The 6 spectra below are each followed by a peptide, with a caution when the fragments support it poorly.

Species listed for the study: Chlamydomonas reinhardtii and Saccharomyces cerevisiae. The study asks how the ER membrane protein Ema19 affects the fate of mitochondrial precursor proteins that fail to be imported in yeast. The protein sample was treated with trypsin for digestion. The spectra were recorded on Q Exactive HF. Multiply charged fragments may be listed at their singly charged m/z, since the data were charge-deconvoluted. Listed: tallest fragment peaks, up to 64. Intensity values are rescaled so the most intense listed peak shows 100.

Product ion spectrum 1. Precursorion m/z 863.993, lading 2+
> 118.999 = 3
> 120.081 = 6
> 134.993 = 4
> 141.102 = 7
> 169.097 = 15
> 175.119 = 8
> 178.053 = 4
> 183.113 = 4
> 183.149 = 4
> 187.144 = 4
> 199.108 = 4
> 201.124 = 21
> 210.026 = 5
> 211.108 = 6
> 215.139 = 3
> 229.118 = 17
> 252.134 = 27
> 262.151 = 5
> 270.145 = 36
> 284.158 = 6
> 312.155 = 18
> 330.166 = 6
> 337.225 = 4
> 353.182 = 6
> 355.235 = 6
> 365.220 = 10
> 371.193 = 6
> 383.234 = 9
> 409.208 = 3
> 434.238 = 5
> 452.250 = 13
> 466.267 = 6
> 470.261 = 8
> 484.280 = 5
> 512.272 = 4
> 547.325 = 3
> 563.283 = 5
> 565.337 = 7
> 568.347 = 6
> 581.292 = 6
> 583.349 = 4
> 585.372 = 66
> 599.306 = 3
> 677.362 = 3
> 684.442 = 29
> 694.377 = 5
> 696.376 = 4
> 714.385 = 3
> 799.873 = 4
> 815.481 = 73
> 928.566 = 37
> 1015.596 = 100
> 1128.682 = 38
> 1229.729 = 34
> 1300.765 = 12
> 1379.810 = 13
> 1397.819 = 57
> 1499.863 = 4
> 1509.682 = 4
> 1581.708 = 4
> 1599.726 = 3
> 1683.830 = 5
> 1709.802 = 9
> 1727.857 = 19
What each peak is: none made
Best match: unknown

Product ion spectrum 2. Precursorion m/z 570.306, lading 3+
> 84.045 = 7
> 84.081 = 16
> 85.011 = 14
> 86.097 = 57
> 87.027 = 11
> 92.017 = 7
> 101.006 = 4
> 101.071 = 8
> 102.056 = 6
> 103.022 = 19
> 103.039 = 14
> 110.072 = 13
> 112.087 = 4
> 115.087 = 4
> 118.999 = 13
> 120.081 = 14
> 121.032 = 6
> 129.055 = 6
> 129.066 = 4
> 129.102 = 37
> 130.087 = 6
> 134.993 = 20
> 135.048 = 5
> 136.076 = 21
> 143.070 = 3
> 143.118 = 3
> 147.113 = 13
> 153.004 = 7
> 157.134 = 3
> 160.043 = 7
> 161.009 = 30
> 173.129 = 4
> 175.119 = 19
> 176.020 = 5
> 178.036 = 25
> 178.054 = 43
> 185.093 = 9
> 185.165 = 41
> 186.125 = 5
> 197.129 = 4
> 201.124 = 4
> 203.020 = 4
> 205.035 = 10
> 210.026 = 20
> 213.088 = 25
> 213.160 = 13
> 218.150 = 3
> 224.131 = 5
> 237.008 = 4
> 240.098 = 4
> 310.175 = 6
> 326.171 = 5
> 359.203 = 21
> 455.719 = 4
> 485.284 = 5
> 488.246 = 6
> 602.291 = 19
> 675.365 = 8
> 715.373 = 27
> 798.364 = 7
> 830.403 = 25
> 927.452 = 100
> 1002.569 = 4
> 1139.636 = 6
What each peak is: none made
Best match: no peptide assigned

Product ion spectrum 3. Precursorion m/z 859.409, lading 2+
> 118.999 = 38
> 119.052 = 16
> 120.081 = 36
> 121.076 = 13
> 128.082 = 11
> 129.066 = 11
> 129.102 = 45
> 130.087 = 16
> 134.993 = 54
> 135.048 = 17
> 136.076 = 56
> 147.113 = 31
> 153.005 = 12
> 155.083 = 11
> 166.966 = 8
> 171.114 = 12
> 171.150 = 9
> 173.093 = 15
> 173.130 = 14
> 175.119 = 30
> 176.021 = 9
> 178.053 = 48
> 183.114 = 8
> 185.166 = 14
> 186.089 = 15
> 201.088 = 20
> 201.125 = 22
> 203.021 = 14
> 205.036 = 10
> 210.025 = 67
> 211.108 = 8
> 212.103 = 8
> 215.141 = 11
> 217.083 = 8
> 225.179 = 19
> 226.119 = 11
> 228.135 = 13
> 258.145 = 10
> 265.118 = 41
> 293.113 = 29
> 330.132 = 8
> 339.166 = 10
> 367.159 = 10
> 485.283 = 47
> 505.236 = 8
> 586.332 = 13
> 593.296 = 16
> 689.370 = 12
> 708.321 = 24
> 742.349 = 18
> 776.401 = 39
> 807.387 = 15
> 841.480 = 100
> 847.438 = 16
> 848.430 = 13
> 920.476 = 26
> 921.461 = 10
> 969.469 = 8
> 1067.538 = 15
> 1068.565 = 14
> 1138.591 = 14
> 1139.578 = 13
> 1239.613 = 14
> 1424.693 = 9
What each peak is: none made
Best match: no peptide assigned

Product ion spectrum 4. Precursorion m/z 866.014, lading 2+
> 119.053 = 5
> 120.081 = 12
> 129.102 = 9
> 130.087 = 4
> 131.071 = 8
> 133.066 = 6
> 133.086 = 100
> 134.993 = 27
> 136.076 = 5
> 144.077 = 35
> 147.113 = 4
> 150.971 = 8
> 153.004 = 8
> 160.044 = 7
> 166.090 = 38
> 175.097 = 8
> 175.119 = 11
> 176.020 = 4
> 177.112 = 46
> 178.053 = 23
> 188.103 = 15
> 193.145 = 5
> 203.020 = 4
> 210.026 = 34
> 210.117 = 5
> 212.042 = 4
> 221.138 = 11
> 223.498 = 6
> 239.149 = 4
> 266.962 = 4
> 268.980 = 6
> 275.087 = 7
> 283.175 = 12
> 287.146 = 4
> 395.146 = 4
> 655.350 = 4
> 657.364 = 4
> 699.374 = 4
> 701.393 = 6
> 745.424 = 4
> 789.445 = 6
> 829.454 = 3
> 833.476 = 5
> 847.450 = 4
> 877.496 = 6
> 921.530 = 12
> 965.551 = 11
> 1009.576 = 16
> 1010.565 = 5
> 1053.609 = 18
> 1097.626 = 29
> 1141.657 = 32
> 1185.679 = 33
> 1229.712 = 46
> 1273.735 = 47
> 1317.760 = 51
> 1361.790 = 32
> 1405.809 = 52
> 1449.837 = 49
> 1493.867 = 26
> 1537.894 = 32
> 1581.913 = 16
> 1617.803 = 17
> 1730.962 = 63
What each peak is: none made
Best match: unknown

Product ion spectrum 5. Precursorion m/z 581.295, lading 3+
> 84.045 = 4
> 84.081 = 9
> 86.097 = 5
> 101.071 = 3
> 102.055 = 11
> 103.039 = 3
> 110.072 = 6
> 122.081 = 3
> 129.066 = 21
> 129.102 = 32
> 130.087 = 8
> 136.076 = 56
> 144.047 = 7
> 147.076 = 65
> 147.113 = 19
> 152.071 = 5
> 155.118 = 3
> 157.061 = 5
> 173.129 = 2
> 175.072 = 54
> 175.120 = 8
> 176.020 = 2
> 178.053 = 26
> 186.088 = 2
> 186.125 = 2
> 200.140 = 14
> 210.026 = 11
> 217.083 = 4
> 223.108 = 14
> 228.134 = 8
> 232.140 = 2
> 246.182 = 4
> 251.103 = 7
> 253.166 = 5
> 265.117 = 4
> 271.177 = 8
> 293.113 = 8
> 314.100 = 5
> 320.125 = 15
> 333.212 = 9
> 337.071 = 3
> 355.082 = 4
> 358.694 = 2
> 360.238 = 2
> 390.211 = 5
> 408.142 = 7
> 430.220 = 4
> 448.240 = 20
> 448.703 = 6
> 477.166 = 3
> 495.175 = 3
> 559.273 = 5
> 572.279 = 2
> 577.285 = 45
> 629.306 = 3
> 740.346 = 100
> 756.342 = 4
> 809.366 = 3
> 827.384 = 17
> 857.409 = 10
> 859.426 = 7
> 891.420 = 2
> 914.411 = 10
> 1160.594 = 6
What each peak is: none made
Best match: unknown

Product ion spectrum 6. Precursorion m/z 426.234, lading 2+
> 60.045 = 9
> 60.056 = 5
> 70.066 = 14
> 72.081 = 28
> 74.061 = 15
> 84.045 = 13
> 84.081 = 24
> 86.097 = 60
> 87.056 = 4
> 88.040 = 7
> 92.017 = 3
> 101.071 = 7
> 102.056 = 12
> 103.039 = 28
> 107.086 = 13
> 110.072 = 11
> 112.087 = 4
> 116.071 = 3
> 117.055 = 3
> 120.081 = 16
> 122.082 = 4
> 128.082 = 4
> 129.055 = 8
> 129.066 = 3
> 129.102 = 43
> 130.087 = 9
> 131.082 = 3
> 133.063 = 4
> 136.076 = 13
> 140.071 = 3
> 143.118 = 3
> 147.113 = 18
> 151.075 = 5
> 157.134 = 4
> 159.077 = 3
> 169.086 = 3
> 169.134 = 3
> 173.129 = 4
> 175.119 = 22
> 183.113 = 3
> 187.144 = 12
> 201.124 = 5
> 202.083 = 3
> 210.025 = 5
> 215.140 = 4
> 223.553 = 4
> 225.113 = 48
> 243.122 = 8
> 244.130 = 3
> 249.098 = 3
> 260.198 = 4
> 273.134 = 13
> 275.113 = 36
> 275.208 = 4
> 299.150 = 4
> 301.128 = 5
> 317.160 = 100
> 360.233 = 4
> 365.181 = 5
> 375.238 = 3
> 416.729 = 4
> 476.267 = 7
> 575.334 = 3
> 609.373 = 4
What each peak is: none made
Best match: none found